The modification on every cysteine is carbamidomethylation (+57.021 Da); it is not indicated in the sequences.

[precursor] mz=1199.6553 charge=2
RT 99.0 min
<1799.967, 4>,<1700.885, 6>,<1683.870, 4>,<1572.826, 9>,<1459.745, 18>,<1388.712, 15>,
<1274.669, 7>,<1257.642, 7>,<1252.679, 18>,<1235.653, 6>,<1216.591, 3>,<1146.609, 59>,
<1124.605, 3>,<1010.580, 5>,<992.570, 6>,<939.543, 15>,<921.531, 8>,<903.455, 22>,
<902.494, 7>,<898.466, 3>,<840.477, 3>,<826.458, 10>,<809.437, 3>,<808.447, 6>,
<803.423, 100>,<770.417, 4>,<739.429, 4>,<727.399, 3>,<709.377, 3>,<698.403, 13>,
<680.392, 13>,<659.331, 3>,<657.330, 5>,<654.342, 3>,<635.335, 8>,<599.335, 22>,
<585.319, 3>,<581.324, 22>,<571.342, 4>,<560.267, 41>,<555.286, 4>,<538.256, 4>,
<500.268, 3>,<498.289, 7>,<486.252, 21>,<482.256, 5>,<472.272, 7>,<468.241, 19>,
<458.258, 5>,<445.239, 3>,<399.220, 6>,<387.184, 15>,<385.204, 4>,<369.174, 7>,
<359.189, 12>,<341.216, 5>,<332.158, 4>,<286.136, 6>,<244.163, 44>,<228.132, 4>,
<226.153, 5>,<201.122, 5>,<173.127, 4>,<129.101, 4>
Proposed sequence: TVADVIVQLANQPFVPAYLDPK
Conf.: near certain, 99%
PTMs: none
Chemical formula: C112H176N26O32
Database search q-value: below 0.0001
Order taken from the database: T1-V2, A3-D4, P13-F14, P16-A17, P21-K22
Annotated peaks: 244.163 [y2], 359.189 [y3], 472.272 [y4], 635.335 [y5], 803.423 [y7], 902.494 [y8], 1146.609 [y10], 1274.669 [y11], 1388.712 [y12], 1459.745 [y13], 1572.826 [y14], 1700.885 [y15], 1799.967 [y16], 201.122 [b2], 387.184 [b4], 486.252 [b5], 599.335 [b6], 698.403 [b7], 826.458 [b8], 939.543 [b9], 1010.580 [b10], 1252.679 [b12], 129.101 [y1-H2O], 226.153 [y2-H2O], 1257.642 [y11-NH3], 1683.870 [y15-NH3], 369.174 [b4-H2O], 468.241 [b5-H2O], 581.324 [b6-H2O], 680.392 [b7-H2O], 808.447 [b8-H2O], 809.437 [b8-NH3], 921.531 [b9-H2O], 992.570 [b10-H2O], 1235.653 [b12-NH3], 173.127 [a2], 458.258 [a5], 571.342 [a6], 228.132 [int. VQ], 286.136 [int. VAD], 332.158 [int. PAY], 341.216 [int. IVQ], 385.204 [int. VADV], 399.220 [int. ADVI], 445.239 [int. PAYL], 560.267 [int. PAYLD]

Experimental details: organism=Marchantia polymorpha. The sample: run type: fraction series; material: thallus with rhizoids; pooled conditions: Tak-1, Tak-2, Mpfer-1, Mpmri-1; extract: strong cation exchange fractionation; fraction: SCX fraction 8. The digesting enzyme was trypsin. The peptide ions were fragmented by HCD; the mass spectrometer was Q Exactive Plus.